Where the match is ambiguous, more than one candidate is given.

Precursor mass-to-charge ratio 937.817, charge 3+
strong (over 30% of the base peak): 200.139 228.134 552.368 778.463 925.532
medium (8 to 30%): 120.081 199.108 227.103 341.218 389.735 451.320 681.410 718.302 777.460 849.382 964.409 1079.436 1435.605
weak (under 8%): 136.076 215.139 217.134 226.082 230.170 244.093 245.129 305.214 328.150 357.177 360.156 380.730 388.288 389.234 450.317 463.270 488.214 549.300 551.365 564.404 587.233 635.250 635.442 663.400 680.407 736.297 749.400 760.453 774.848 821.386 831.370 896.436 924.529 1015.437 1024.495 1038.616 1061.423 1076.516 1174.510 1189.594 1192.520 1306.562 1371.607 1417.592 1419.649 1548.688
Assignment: (tmtpro)-SDLEM(ox)QYETLQEELM(ox)ALK(tmtpro)
How sure: 0.90
Modified residues: a TMTpro tag on the N-terminus, oxidation on M5, oxidation on M15 and a TMTpro tag on K18
Formula: C109[13C]14H201N23[15N]4O42S2
Share of listed intensity explained: 7%
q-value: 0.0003
Protein: Keratin, type I cytoskeletal 9 (KRT9, P35527)
Species: Homo sapiens
Neutral mass: 2810.429 Da
Peaks accounted for: y1 451.320 | y2 564.404 | y3 635.442 | b4 749.400 | b5 896.436 | b6 1024.495 | imm. Y 136.076 | tag ion 305.214

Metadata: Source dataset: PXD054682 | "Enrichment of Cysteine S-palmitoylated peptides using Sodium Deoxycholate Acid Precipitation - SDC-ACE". Species listed for the study: Acyrthosiphon pisum and Mus musculus. Experimental condition: material: tissue membrane protein fraction (pooled TMT mix of six tissues); tmt channels: kidney, heart, brain, liver, brown adipose tissue, white adipose tissue (2 replicates each), tissue mixture; extract: SDC-ACE enriched de-palmitoylated peptides; method: TMTpro labelling, high pH RP fractionation, Orbitrap Exploris 480, HCD; fraction: high pH fraction 05. The enzyme used for digestion was trypsin. The technique used to fragment the peptides was HCD.